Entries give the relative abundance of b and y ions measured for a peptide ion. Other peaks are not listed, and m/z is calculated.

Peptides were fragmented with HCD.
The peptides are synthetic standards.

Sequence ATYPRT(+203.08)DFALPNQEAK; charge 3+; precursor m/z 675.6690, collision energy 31
BEGIN PEAKS
peak 147.1128 9 = y(1)
peak 173.0921 4 = b(2)
peak 218.1499 20 = y(2)
peak 343.6770 13 = y(6)^2+
peak 347.1925 6 = y(3)
peak 400.2191 2 = y(7)^2+
peak 475.2511 6 = y(4)
peak 589.2940 8 = y(5)
peak 670.3301 1 = b(10)^2+
peak 686.3468 100 = y(6)
peak 799.4308 9 = y(7)
peak 845.4258 11 = y(13)^2+
peak 870.4680 5 = y(8)
peak 893.4363 1 = b(6)
peak 926.9574 6 = y(14)^2+
peak 1017.5364 8 = y(9)
peak 1226.5688 4 = b(9)
peak 1339.6528 1 = b(10)
END PEAKS

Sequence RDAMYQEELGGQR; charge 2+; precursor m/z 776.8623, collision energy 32
BEGIN PEAKS
peak 175.1190 100 = y(1)
peak 272.1353 47 = b(2)
peak 343.1725 21 = b(3)
peak 383.1711 26 = b(6)^2+
peak 530.3045 63 = y(5)
peak 637.2762 21 = b(5)
peak 659.3471 42 = y(6)
peak 765.3348 21 = b(6)
peak 894.3774 47 = b(7)
peak 1023.4200 63 = b(8)
peak 1079.5116 21 = y(9)
peak 1136.5040 21 = b(9)
peak 1193.5255 21 = b(10)
peak 1210.5521 16 = y(10)
peak 1250.5470 16 = b(11)
peak 1281.5892 74 = y(11)
peak 1378.6056 42 = b(12)
peak 1396.6162 42 = y(12)
END PEAKS

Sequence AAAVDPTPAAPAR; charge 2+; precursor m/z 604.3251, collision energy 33
BEGIN PEAKS
peak 143.0815 18 = b(2)
peak 175.1190 3 = y(1)
peak 214.1186 42 = b(3)
peak 291.6715 12 = y(6)^2+
peak 313.1870 7 = b(4)
peak 342.1954 2 = y(7)^2+
peak 343.2088 6 = y(3)
peak 390.7218 5 = y(8)^2+
peak 414.2459 2 = y(4)
peak 428.2140 6 = b(5)
peak 448.2352 2 = y(9)^2+
peak 485.2831 2 = y(5)
peak 582.3358 30 = y(6)
peak 626.3144 1 = b(7)
peak 683.3835 4 = y(7)
peak 780.4363 100 = y(8)
peak 895.4632 30 = y(9)
peak 994.5316 5 = y(10)
peak 1065.5687 2 = y(11)
END PEAKS

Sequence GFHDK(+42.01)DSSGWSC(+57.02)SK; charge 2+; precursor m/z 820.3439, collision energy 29
BEGIN PEAKS
peak 147.1128 7 = y(1)
peak 234.1448 15 = y(2)
peak 342.1561 23 = b(3)
peak 394.1755 17 = y(3)
peak 457.1830 16 = b(4)
peak 481.2075 28 = y(4)
peak 580.2438 2 = b(10)^2+
peak 627.2885 12 = b(5)
peak 667.2868 5 = y(5)
peak 718.2990 100 = y(12)^2+
peak 724.3083 13 = y(6)
peak 742.3155 16 = b(6)
peak 791.8332 6 = y(13)^2+
peak 811.3403 31 = y(7)
peak 829.3475 7 = b(7)
peak 898.3723 22 = y(8)
peak 916.3795 4 = b(8)
peak 973.4010 8 = b(9)
peak 1013.3993 18 = y(9)
peak 1159.4803 11 = b(10)
peak 1183.5048 22 = y(10)
peak 1246.5123 9 = b(11)
peak 1298.5317 35 = y(11)
peak 1406.5430 2 = b(12)
peak 1435.5907 2 = y(12)
END PEAKS